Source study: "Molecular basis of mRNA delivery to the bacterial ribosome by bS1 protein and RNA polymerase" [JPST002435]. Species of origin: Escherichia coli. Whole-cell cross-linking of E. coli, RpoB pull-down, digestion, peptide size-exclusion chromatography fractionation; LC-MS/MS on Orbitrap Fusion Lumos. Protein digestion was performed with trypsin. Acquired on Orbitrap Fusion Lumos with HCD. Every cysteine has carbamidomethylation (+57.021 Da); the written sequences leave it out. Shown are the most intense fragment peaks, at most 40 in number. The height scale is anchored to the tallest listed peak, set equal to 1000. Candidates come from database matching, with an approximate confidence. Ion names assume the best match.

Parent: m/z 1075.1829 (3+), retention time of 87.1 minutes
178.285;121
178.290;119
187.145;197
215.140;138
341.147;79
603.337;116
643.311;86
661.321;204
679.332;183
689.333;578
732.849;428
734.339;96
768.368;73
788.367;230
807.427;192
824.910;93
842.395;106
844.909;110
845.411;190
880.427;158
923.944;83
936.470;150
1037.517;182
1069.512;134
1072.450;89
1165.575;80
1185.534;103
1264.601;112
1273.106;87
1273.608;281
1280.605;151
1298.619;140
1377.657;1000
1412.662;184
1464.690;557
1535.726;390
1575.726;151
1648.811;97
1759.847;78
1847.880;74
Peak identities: 187.15 is y3^2 +LIK, 603.34 is y5 +DD, 807.43 is y7 +GF, 936.47 is y8 +E, 1037.52 is y9 +T, 1165.58 is y10 +Q, 1280.61 is y11 +D, 1377.66 is y12 +P, 689.33 is y12^2, 1464.69 is y13 +S, 732.85 is y13^2, 1535.73 is y14 +A, 768.37 is y14^2, 1648.81 is y15 +L, 824.91 is y15^2, 1273.11 is y22^2, 215.14 is b2 +TI, 679.33 is b6, 842.40 is b7 +Y, 1072.45 is b9 +N[+0.9840]D, 1185.53 is b10 +L, 1298.62 is b11 +I, 1412.66 is b12 +N, 1575.73 is b13 +Y, 1759.85 is b15 +LA, 1264.60 is y22-NH3^2, 661.32 is b6-H2O, 1069.51 is precursor-NH3^3, 341.15 is int(PDQ)
Likeliest peptide: TIYDSVYN[+0.9840]DLINYLASPDQTEGFDDLIK (confidence 0.95)
Modified residues: deamidation on N8; Theoretical neutral mass: 3222.5132 Da; Precursor error: +4.2 ppm; Intensity explained: 80%; Protein: RNA polymerase-associated protein RapA (rapA, P60241); Residues: 641-668; Precursor neutral mass: 3222.527 Da; Order not shown by the fragments: T1-I2, Y3-V6, N8-D9, G22-F23, L26-K28